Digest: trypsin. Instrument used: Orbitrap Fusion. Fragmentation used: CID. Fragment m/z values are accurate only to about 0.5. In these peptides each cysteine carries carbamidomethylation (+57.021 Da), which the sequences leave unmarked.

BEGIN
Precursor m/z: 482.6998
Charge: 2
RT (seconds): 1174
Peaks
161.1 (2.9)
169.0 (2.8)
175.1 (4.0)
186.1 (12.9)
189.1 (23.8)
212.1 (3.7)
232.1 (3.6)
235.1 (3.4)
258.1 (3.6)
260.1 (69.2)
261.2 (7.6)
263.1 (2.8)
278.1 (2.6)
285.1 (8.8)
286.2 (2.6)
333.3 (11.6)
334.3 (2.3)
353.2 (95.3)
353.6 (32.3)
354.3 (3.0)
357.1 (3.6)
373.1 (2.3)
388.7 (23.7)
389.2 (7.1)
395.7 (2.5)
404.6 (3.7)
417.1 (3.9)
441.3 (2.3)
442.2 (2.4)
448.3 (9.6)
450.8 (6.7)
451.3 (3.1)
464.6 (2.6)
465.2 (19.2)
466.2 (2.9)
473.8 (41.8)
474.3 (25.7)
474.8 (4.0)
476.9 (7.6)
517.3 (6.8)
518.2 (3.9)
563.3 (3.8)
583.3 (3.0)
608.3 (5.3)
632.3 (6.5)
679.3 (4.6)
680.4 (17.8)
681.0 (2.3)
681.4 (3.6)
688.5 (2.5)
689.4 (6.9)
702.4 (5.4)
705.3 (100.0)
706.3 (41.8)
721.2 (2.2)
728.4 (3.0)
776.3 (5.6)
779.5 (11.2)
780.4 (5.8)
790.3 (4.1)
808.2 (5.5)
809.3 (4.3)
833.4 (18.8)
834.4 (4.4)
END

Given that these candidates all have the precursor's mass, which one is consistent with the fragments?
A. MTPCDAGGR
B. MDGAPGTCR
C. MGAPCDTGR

Candidate C: MGAPCDTGR. The b and y ion matches total 6 for A, 4 for B and 17 for C.

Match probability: 0.99
Peak labels:
705.3: y_6
353.2: y_6 2+
260.1: b_3
473.8: parent-H2O 2+
706.3: y_6 M+1
189.1: b_2
388.7: y_7 2+
833.4: y_8
333.3: y_3
448.3: y_4
517.3: b_5
632.3: b_6
776.3: y_7
608.3: y_5
834.4: y_8 M+1
790.3: b_8
175.1: y_1
357.1: b_4
161.1: a_2